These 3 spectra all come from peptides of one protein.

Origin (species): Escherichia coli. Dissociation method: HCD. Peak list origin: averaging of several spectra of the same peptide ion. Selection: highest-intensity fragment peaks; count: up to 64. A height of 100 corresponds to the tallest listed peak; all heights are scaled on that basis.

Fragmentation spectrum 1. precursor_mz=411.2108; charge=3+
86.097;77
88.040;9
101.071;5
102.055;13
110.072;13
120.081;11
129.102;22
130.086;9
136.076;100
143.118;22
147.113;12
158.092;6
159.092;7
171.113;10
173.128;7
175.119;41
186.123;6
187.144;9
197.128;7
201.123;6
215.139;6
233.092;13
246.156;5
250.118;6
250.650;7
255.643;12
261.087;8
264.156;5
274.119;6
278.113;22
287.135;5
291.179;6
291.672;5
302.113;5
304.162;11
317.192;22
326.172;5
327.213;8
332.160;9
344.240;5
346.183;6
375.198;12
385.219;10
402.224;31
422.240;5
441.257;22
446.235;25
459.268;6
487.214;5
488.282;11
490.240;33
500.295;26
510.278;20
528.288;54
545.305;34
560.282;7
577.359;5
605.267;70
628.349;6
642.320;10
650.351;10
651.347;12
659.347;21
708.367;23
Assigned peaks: 175.119 is y1 +R | 304.162 is y2 +E | 490.240 is y3 +W | 605.267 is y4 +D | 327.213 is b3 +RLG | 441.257 is b4 +N | 528.288 is b5 +S | 158.092 is y1-NH3 | 287.135 is y2-NH3 | 510.278 is b5-H2O | 255.643 is b5-H2O++ | 500.295 is a5 | 86.097 is Imm-L/I | 88.040 is Imm-D | 102.055 is Imm-E | 159.092 is Imm-W
Top candidate: RLGNSVDWER [firm, 99%]

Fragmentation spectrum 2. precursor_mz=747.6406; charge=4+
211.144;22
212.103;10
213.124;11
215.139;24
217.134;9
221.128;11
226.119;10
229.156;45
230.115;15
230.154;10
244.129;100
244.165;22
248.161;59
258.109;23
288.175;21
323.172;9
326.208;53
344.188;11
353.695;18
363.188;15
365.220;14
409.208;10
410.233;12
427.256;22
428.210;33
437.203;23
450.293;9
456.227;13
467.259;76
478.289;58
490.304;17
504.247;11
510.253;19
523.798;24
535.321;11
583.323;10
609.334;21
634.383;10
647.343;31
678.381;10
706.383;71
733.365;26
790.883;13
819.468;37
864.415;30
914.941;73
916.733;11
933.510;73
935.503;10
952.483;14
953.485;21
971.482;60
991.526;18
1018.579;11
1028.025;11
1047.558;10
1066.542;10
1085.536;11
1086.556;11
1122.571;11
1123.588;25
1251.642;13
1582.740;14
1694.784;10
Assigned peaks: 248.161 is y2 +TK | 363.188 is y3 +D | 510.253 is y4 +F | 647.343 is y11++ | 733.365 is y13++ +GD | 790.883 is y14++ +D | 864.415 is y15++ +F | 914.941 is y16++ +T | 971.482 is y17++ +L | 1028.025 is y18++ +I | 478.289 is b4 | 288.175 is b5++ +P | 706.383 is b6 +M | 353.695 is b6++ | 819.468 is b7 +I | 410.233 is b7++ | 933.510 is b8 +N | 467.259 is b8++ | 523.798 is b9++ +I | 230.154 is y2-H2O | 450.293 is a4 | 678.381 is a6 | 211.144 is internal-LP | 215.139 is internal-LT | 456.227 is internal-PMIN
Top candidate: RHALPMINILTFDGDIRESAQVFDTK [firm, 99%]

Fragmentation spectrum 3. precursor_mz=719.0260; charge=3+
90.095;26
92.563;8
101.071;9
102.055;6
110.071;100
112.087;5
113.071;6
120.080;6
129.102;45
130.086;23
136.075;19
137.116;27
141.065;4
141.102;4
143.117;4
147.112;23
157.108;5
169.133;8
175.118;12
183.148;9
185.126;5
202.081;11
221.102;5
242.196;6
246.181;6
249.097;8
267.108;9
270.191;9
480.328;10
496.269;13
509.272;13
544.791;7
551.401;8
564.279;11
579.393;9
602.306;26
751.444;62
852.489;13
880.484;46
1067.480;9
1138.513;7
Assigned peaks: 147.112 is y1 +K | 246.181 is y2 +V | 564.279 is y6 | 1067.480 is y10 | 1138.513 is y11 +A | 270.191 is b2 +RI | 480.328 is b4 +PI | 579.393 is b5 +V | 751.444 is b7 +GD | 880.484 is b8 +E | 509.272 is b9++ +H | 544.791 is b10++ +A | 602.306 is b11++ +D | 129.102 is y1-H2O | 130.086 is y1-NH3 | 175.118 is b3-H2O++ | 242.196 is a2 | 551.401 is a5 | 852.489 is a8 | 249.097 is internal-EH-H2O | 267.108 is internal-EH | 102.055 is Imm-E | 110.071 is Imm-H | 112.087 is Imm-R-NH3
Top candidate: RIPIVGDEHADMEKGTGCVK [firm, 99%]

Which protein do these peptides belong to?
Valine--tRNA ligase (valS, P07118).

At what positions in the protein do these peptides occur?
RLGNSVDWER (131-140), RIPIVGDEHADMEKGTGCVK (258-277), RHALPMINILTFDGDIRESAQVFDTK (292-317).

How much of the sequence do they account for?
6% of the sequence (56 out of 951 residues).